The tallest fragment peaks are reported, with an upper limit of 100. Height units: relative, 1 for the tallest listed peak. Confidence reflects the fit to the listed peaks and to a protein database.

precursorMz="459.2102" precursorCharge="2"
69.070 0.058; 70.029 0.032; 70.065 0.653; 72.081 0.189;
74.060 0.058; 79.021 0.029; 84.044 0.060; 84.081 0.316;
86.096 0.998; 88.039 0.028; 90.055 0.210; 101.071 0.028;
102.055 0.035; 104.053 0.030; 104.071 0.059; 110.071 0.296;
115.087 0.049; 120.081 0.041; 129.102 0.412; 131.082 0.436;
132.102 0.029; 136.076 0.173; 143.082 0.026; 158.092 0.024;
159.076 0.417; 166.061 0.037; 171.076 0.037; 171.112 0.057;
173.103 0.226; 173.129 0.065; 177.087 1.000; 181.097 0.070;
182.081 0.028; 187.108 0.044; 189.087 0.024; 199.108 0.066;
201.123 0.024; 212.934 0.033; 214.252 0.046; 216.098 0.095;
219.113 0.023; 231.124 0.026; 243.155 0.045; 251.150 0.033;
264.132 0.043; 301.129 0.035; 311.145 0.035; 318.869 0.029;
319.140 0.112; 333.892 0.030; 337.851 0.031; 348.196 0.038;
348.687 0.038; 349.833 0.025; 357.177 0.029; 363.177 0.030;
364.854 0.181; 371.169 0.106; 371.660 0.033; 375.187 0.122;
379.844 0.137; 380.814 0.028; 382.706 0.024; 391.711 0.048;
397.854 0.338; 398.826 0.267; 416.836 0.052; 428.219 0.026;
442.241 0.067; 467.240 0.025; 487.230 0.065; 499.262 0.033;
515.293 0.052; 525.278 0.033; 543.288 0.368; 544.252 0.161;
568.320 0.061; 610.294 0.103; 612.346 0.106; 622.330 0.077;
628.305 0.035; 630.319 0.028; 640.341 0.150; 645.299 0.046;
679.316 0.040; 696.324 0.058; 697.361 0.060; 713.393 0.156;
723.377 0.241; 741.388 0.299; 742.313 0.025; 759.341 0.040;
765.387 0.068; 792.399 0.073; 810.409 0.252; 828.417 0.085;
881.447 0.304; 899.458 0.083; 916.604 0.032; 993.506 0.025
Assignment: SANTGPAHY
Est. probability: 0.99
Mods: none | Theoretical neutral mass: 916.4039 Da | Mass error: +2.1 ppm | Intensity explained: 23% | Backbone bonds with an ion: 6 of 8 | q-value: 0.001 | Protein: Dual specificity tyrosine-phosphorylation-regulated kinase 1A (DYRK1A, Q13627) | Organism: Homo sapiens | Order taken from the database: S1-A2, P6-A7
Marked peaks:
70.065,immonium P
74.060,immonium T
110.071,immonium H
131.082,a2
136.076,immonium Y
159.076,b2
182.081,y1
301.129,y2-H2O
319.140,y2
363.177,internal-GPAH
371.169,y7-H2O++
371.660,y7-NH3++
487.230,y4
544.252,y5
645.299,y6
742.313,y7-NH3
759.341,y7
Apparently also in the isolation window: IGRDTPTSA, 2+, precursor 459.24. Ions: y1 90.055, b2 171.112, y2 177.087, y4 375.187, b4 442.241, b5 543.288, b6 640.341, b7 741.388, b8 828.417

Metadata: Species in the dataset: Homo sapiens and Human immunodeficiency virus 1. Undigested sample; no protease applied. Mass spectrometer: Q Exactive HF.